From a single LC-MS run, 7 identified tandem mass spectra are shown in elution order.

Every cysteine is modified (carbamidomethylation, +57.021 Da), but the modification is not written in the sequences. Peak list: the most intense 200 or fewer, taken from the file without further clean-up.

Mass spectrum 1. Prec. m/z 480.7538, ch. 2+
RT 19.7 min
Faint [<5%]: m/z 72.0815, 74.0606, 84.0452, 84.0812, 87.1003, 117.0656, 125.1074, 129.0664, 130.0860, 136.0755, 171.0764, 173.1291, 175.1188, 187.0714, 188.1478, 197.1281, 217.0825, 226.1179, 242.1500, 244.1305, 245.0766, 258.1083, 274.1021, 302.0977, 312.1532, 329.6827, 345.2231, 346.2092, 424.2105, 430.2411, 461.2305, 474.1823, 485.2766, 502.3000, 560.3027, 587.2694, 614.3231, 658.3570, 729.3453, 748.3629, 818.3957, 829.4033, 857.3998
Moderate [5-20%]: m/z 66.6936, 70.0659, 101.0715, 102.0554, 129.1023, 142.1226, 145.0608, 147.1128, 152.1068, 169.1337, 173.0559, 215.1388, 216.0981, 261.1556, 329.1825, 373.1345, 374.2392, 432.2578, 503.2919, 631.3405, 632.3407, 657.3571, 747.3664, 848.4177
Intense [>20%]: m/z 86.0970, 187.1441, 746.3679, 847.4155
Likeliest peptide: LTDEQLNK (0.99)
Modified residues: none | Molecular formula: C40H69N11O16 | Theoretical neutral mass: 959.4924 Da | Precursor mass error: +0.7 ppm | Protein: AAA family ATPase (GL50803_0016867, A8BUY7) | Observed mass: 959.493 Da
Fragment annotation:
  74.0606 immonium T
  84.0452 immonium E-H2O
  84.0812 immonium K-NH3
  86.0970 immonium L/I
  87.1003 immonium L/I isotope
  101.0715 immonium Q
  102.0554 immonium E
  129.1023 y1-H2O
  130.0860 y1-NH3
  147.1128 y1
  187.1441 a2
  188.1478 a2 isotope
  197.1281 b2-H2O
  215.1388 b2
  217.0825 internal-TD
  242.1500 internal-QL
  244.1305 y2-NH3
  245.0766 internal-DE
  258.1083 internal-EQ
  261.1556 y2
  312.1532 b3-H2O
  373.1345 internal-DEQ
  374.2392 y3
  424.2105 y7 2+
  474.1823 internal-TDEQ
  485.2766 y4-NH3
  502.3000 y4
  587.2694 b5
  631.3405 y5
  729.3453 y6-NH3
  746.3679 y6
  829.4033 y7-H2O
  847.4155 y7
  848.4177 y7 isotope
Apparently also in the isolation window: SGADEASGLR, 2+, precursor 481.73. Ions: b2 145.0608, y1 175.1188, b3 216.0981, y3 345.2231, y4 432.2578, y5 503.2919, y6 632.3407, y7 747.3664, y8 818.3957

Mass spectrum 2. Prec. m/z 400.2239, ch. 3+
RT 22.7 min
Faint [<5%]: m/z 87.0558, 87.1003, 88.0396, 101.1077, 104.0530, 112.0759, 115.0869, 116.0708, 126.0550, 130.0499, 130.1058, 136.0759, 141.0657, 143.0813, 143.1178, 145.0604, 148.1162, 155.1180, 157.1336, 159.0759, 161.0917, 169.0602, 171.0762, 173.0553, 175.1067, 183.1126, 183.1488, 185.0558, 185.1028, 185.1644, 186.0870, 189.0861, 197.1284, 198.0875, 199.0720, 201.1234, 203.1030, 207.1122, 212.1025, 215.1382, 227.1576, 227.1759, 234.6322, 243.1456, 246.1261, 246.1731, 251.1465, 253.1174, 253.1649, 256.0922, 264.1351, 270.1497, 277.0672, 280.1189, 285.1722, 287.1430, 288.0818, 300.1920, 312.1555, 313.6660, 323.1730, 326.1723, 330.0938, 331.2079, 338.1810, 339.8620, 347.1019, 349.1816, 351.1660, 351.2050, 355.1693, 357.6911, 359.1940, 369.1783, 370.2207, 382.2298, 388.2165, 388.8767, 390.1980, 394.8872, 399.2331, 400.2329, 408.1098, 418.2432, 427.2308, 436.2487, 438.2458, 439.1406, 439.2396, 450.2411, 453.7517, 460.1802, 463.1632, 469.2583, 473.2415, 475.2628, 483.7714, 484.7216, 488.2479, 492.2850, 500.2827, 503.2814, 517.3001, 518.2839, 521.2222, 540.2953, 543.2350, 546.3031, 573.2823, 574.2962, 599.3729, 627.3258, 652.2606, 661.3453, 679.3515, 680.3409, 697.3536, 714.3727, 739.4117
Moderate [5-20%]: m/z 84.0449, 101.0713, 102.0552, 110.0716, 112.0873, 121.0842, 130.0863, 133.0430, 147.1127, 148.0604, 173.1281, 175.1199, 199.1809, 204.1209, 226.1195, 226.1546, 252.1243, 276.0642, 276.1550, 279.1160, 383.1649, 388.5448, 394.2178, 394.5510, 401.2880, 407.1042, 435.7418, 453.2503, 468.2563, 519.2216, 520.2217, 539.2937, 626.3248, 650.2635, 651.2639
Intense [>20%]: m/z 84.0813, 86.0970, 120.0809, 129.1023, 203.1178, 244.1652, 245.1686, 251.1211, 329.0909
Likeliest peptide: QSLRPNLNKE (0.98)
Modified residues: none | Molecular formula: C50H87N17O17 | Theoretical neutral mass: 1197.6466 Da | Precursor mass error: +2.7 ppm | Protein: 60S ribosomal protein L29 (GL50803_0014457, A8BYY2) | Observed mass: 1197.650 Da
Fragment annotation:
  84.0449 immonium E-H2O
  84.0813 immonium K-NH3
  86.0970 immonium L/I
  87.0558 immonium N
  87.1003 immonium L/I isotope
  101.0713 a1
  101.1077 immonium K
  102.0552 immonium E
  112.0873 immonium R-NH3
  130.0499 y1-H2O
  148.0604 y1
  198.0875 b2-H2O
  199.0720 b2-NH3
  234.6322 b4-NH3 2+
  243.1456 b4 2+
  276.1550 y2
  312.1555 b3-NH3
  349.1816 y6-NH3 2+
  357.6911 y6 2+
  390.1980 y3
  394.2178 precursor-H2O 3+
  394.5510 precursor-H2O 3+ isotope
  394.8872 precursor-H2O 3+ 2nd isotope
  427.2308 y7-NH3 2+
  435.7418 y7 2+
  453.2503 b8-H2O 2+
  453.7517 b8-H2O 2+ isotope
  468.2563 b4-NH3
  469.2583 b4-NH3 isotope
  483.7714 y8-NH3 2+
  492.2850 y8 2+
  503.2814 y4
  517.3001 b9-H2O 2+
  679.3515 b6-NH3
  697.3536 y6-NH3
  714.3727 y6

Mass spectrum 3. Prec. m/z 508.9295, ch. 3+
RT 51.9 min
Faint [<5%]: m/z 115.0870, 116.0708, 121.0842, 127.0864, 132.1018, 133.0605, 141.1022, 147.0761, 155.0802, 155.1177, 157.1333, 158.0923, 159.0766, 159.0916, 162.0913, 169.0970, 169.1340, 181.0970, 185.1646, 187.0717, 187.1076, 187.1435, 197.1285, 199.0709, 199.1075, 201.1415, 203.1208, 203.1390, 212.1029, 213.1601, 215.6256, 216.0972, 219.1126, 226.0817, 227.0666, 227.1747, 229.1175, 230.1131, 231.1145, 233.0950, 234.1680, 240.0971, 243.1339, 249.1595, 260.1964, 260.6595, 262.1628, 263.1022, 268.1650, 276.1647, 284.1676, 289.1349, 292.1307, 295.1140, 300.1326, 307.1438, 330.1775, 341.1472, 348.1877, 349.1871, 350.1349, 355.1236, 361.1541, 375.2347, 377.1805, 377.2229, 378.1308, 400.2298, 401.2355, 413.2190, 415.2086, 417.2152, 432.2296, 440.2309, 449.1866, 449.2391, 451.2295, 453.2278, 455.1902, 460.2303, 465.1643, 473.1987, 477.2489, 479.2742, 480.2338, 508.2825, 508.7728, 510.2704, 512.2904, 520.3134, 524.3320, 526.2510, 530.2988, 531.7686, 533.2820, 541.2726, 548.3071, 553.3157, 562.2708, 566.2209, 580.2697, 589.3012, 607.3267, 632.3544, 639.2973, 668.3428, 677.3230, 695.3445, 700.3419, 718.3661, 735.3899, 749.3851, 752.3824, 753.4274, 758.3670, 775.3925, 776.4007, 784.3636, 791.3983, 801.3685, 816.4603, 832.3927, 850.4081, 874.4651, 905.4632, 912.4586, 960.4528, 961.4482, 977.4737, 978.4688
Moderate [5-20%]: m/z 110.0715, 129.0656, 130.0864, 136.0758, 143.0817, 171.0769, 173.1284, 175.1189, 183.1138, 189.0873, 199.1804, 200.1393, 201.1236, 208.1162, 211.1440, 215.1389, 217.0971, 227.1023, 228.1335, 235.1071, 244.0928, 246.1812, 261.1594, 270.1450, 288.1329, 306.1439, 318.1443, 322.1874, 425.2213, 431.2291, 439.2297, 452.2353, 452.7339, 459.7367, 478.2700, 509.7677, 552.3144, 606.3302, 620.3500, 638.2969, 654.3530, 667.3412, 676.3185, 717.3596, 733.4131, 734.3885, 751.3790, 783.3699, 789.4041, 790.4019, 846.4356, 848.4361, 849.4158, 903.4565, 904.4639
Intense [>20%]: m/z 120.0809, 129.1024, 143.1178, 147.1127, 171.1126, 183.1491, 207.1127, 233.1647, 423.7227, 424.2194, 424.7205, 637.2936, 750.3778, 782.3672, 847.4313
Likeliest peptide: IFSTVQDQQTMVK (0.99)
Modified residues: none | Molecular formula: C66H109N17O22S | Theoretical neutral mass: 1523.7654 Da | Precursor mass error: +0.8 ppm | Protein: Bip (GL50803_0017121, A0A644F4P9) | Observed mass: 1523.767 Da
Fragment annotation:
  120.0809 immonium F
  121.0842 immonium F isotope
  129.1024 y1-H2O
  130.0864 y1-NH3
  147.1127 y1
  233.1647 a2
  234.1680 a2 isotope
  246.1812 y2
  261.1594 b2
  262.1628 b2 isotope
  330.1775 b3-H2O
  348.1877 b3
  377.2229 y3
  431.2291 b4-H2O
  432.2296 b4-H2O isotope
  449.2391 b4
  478.2700 y4
  479.2742 y4 isotope
  480.2338 y8-H2O 2+
  520.3134 a5
  530.2988 b5-H2O
  548.3071 b5
  589.3012 y10 2+
  606.3302 y5
  717.3596 y6-NH3
  718.3661 y6-NH3 isotope
  734.3885 y6
  735.3899 y6 isotope
  832.3927 y7-NH3
  849.4158 y7
  960.4528 y8-NH3
  961.4482 y8-NH3 isotope
  977.4737 y8
  978.4688 y8 isotope
Apparently also in the isolation window: VAPLGEEFR, 2+, precursor 509.27. Ions: b2 171.1126, y1 175.1189, b3 268.1650, y2 322.1874, y3 451.2295, y4 580.2697, y5 637.2936, y6 750.3778, y7 847.4313

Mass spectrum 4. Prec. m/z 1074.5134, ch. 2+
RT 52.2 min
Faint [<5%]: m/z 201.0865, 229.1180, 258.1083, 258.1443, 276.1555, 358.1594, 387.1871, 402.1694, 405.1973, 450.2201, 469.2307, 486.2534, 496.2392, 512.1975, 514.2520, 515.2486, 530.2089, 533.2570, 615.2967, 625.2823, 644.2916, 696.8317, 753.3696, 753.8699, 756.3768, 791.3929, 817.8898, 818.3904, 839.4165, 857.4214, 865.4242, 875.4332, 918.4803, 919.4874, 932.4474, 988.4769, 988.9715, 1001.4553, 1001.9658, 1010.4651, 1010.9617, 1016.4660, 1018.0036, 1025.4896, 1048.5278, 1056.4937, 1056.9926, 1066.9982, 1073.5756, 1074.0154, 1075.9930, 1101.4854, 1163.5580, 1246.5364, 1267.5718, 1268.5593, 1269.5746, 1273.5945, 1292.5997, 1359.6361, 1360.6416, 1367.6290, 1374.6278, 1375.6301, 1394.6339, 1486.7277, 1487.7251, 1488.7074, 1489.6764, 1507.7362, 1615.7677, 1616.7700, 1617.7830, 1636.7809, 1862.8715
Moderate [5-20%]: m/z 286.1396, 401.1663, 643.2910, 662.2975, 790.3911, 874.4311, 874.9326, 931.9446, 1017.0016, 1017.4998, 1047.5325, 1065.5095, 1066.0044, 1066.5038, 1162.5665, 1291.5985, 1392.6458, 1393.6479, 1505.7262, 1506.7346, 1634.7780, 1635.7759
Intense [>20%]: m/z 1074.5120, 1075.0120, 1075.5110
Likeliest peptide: DGIDLELTEDEKKEQEEK (0.99)
Modified residues: none | Molecular formula: C89H146N22O39 | Theoretical neutral mass: 2147.0118 Da | Precursor mass error: +0.2 ppm | Protein: Heat shock protein 90 (GL50803_0098054, A0A644F9H9) | Observed mass: 2147.012 Da
Fragment annotation:
  229.1180 internal-ID
  258.1083 internal-EQ
  258.1443 a3
  276.1555 y2
  286.1396 b3
  358.1594 internal-DLE
  387.1871 y3-H2O
  401.1663 b4
  402.1694 b4 isotope
  405.1973 y3
  486.2534 a5
  496.2392 b5-H2O
  514.2520 b5
  515.2486 y4-H2O
  533.2570 y4
  615.2967 a6
  625.2823 b6-H2O
  643.2910 b6
  644.2916 b6 isotope
  662.2975 y5
  696.8317 y11 2+
  753.3696 y12 2+
  753.8699 y12 2+ isotope
  756.3768 b7
  790.3911 y6
  791.3929 y6 isotope
  817.8898 y13 2+
  818.3904 y13 2+ isotope
  839.4165 b8-H2O
  857.4214 b8
  865.4242 y14-H2O 2+
  874.4311 y14 2+
  874.9326 y14 2+ isotope
  875.4332 y14 2+ 2nd isotope
  918.4803 y7
  919.4874 y7 isotope
  931.9446 y15 2+
  932.4474 y15 2+ isotope
  988.4769 y16 2+
  988.9715 y16 2+ isotope
  1001.4553 b17 2+
  1001.9658 b17 2+ isotope
  1017.0016 y17 2+
  1017.4998 y17 2+ isotope
  1018.0036 y17 2+ 2nd isotope
  1047.5325 y8
  1048.5278 y8 isotope
  1065.5095 precursor-H2O 2+
  1066.0044 precursor-NH3 2+
  1066.5038 precursor-NH3 2+ isotope
  1066.9982 precursor-NH3 2+ 2nd isotope
  1074.5120 precursor 2+
  1075.0120 precursor 2+ isotope
  1075.5110 precursor 2+ 2nd isotope
  1101.4854 b10
  1162.5665 y9
  1273.5945 y10-H2O
  1291.5985 y10
  1292.5997 y10 isotope
  1374.6278 y11-H2O
  1375.6301 y11-H2O isotope
  1392.6458 y11
  1393.6479 y11 isotope
  1486.7277 b13
  1487.7251 y12-H2O
  1488.7074 y12-NH3
  1505.7262 y12
  1506.7346 y12 isotope
  1507.7362 y12 2nd isotope
  1615.7677 b14
  1616.7700 y13-H2O
  1617.7830 y13-H2O isotope
  1634.7780 y13
  1635.7759 y13 isotope
  1636.7809 y13 2nd isotope
  1862.8715 y15

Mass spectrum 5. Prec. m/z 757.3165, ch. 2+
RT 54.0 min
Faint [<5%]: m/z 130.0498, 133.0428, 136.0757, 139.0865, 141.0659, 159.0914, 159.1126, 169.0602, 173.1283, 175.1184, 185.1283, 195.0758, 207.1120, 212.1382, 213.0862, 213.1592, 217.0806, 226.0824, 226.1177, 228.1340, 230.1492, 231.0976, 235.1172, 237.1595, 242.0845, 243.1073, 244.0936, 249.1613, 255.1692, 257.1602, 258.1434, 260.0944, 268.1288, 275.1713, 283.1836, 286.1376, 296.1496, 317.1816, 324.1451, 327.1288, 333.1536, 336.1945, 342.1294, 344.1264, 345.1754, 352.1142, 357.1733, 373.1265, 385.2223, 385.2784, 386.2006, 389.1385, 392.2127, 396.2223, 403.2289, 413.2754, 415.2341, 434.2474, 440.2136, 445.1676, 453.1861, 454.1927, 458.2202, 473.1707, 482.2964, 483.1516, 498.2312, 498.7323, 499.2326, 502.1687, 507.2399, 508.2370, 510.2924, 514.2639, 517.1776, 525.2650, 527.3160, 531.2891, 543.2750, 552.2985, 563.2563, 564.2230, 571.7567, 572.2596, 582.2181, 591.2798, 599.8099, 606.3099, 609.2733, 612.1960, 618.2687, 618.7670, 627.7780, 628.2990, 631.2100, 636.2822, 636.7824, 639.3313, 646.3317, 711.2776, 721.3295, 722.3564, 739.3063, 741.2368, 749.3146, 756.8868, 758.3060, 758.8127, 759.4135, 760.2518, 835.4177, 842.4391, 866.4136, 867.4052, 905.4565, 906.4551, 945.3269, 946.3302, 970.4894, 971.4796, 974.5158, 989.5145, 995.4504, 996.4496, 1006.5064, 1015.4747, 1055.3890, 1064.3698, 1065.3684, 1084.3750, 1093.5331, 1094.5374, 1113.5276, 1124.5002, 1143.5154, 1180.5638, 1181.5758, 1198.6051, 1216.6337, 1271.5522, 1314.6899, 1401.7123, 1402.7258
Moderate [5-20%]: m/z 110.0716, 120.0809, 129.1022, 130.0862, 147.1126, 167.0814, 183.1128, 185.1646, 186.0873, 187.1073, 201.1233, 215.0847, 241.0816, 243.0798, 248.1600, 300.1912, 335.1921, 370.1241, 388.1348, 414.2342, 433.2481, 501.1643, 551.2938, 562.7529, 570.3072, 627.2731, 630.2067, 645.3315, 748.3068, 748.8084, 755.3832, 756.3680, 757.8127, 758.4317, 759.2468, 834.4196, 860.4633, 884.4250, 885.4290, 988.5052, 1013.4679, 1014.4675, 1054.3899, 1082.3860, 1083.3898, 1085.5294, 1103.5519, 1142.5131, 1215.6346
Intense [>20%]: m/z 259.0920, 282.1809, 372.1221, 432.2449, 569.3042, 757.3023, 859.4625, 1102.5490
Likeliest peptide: (pyro)-QMEEEEWHPSTK (0.99)
Modified residues: cyclisation to pyroglutamate on the N-terminus | Molecular formula: C65H92N16O24S | Theoretical neutral mass: 1512.6191 Da | Precursor mass error: -0.4 ppm | Protein: Small ribosomal subunit protein uS5 (GL50803_008118, A8BMZ1) | Observed mass: 1512.618 Da
Fragment annotation:
  110.0716 immonium H
  129.1022 y1-H2O
  130.0862 y1-NH3
  147.1126 y1
  159.0914 immonium W
  215.0847 a2
  230.1492 y2-H2O
  231.0976 internal-EE-CO
  235.1172 internal-HP
  241.0816 internal-EE-H2O
  242.0845 internal-EE-H2O isotope
  243.0798 b2
  248.1600 y2
  249.1613 y2 isotope
  259.0920 internal-EE
  260.0944 internal-EE isotope
  268.1288 internal-PST-H2O
  286.1376 internal-PST
  296.1496 internal-WH-CO
  317.1816 y3-H2O
  324.1451 internal-WH
  335.1921 y3
  336.1945 y3 isotope
  344.1264 a3
  370.1241 internal-EEE-H2O
  372.1221 b3
  373.1265 b3 isotope
  388.1348 internal-EEE
  389.1385 internal-EEE isotope
  414.2342 y4-H2O
  415.2341 y4-H2O isotope
  432.2449 y4
  433.2481 y4 isotope
  434.2474 y4 2nd isotope
  445.1676 internal-EEW
  453.1861 internal-EWH
  454.1927 internal-EWH isotope
  473.1707 a4
  483.1516 b4-H2O
  498.2312 y8-H2O 2+
  498.7323 y8-H2O 2+ isotope
  499.2326 y8-H2O 2+ 2nd isotope
  501.1643 b4
  502.1687 b4 isotope
  507.2399 y8 2+
  517.1776 internal-EEEE
  551.2938 y5-H2O
  552.2985 y5-H2O isotope
  562.7529 y9-H2O 2+
  563.2563 y9-H2O 2+ isotope
  569.3042 y5
  570.3072 y5 isotope
  571.7567 y9 2+
  572.2596 y9 2+ isotope
  612.1960 b5-H2O
  627.2731 y10-H2O 2+
  627.7780 y10-H2O 2+ isotope
  630.2067 b5
  631.2100 b5 isotope
  636.2822 y10 2+
  636.7824 y10 2+ isotope
  741.2368 b6-H2O
  748.3068 precursor-H2O 2+
  748.8084 precursor-H2O 2+ isotope
  749.3146 precursor-H2O 2+ 2nd isotope
  755.3832 y6
  759.2468 b6
  760.2518 b6 isotope
  866.4136 y7-H2O
  867.4052 y7-NH3
  884.4250 y7
  885.4290 y7 isotope
  945.3269 b7
  946.3302 b7 isotope
  995.4504 y8-H2O
  996.4496 y8-H2O isotope
  1013.4679 y8
  1014.4675 y8 isotope
  1015.4747 y8 2nd isotope
  1054.3899 a8
  1055.3890 a8 isotope
  1064.3698 b8-H2O
  1065.3684 b8-H2O isotope
  1082.3860 b8
  1083.3898 b8 isotope
  1124.5002 y9-H2O
  1142.5131 y9
  1143.5154 y9 isotope
  1271.5522 y10

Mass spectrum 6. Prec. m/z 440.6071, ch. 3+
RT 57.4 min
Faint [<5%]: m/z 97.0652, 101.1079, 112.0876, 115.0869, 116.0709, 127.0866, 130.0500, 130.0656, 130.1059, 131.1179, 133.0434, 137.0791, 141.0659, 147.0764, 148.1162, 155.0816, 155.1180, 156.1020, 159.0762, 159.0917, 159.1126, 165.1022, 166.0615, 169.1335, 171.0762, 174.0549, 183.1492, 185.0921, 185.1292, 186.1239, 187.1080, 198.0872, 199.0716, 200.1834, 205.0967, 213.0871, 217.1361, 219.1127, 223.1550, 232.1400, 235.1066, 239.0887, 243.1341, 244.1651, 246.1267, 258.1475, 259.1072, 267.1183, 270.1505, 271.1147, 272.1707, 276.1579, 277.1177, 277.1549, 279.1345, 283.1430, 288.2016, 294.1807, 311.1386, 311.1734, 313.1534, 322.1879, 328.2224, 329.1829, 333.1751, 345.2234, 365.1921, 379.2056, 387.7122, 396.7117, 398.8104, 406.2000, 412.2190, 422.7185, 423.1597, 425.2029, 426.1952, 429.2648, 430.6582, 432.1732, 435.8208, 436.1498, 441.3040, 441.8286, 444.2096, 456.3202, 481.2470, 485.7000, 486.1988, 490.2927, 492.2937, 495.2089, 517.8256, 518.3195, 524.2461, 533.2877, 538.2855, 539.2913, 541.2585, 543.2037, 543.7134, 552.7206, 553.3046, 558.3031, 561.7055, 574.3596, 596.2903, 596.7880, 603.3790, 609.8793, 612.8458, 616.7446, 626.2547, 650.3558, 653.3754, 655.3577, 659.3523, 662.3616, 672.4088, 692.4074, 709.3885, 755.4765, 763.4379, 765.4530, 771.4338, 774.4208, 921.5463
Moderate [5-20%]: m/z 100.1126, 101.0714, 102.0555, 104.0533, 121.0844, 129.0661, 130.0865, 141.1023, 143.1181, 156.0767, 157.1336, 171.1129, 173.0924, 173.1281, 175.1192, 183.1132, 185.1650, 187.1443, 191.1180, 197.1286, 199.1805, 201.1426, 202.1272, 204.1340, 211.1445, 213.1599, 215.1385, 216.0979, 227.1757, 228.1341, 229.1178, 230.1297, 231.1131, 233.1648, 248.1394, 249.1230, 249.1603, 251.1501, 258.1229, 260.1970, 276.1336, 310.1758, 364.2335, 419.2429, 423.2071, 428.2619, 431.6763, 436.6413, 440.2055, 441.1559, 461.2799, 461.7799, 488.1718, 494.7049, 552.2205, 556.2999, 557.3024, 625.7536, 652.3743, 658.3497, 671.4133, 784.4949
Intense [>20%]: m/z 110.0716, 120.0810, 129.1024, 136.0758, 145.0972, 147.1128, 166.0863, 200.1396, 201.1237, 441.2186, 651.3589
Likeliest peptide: TAIIHITNPVIK (0.99)
Modified residues: none | Molecular formula: C61H106N16O16 | Theoretical neutral mass: 1318.7973 Da | Precursor mass error: +1.7 ppm | Protein: Kinesin light chain protein (GL50803_0011177, A0A644F9M7) | Observed mass: 1318.799 Da
Fragment annotation:
  101.1079 immonium K
  110.0716 immonium H
  129.1024 y1-H2O
  130.0865 y1-NH3
  145.0972 a2
  147.1128 y1
  148.1162 y1 isotope
  155.0816 b2-H2O
  173.0924 b2
  260.1970 y2
  456.3202 y4
  461.2799 y8 2+
  461.7799 y8 2+ isotope
  517.8256 y9 2+
  574.3596 y10 2+
  609.8793 y11 2+
  671.4133 y6
  784.4949 y7
  921.5463 y8

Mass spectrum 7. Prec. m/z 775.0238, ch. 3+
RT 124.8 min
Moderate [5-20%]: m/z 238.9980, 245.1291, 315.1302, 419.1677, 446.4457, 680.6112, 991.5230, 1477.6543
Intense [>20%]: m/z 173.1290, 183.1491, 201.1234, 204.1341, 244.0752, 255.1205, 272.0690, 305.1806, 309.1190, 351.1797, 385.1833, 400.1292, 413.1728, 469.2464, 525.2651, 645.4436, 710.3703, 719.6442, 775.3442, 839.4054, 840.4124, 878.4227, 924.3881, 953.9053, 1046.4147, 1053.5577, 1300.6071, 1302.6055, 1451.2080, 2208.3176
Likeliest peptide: (pyro)-QCQPIGQEVSCTLEELYTGK (0.90)
Modified residues: cyclisation to pyroglutamate on the N-terminus | Molecular formula: C98H155N25O36S2 | Theoretical neutral mass: 2322.0508 Da | Precursor mass error: -0.5 ppm | Protein: Chaperone protein DnaJ subfamily A (GL50803_009808, A8BQU9) | Observed mass: 2322.050 Da
Fragment annotation:
  204.1341 y2
  244.0752 a2
  272.0690 b2
  305.1806 y3
  315.1302 internal-GQE
  400.1292 b3
  525.2651 internal-PIGQE
  710.3703 y6
  839.4054 y7
  840.4124 y7 isotope
  924.3881 b8
  1053.5577 y9
  1300.6071 y11

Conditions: Origin (species): Giardia lamblia ATCC 50803. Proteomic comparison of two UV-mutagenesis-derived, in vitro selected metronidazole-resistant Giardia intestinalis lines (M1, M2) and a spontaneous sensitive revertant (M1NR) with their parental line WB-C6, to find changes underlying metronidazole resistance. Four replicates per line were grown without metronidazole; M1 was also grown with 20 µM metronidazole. Conditions of this sample: material: trophozoite cells; medium: TYI-S-33; strain: WB-C6; genotype: parental, metronidazole sensitive. The protease here was trypsin. Mass spectrometer: Q Exactive Plus. Fragmentation method: HCD.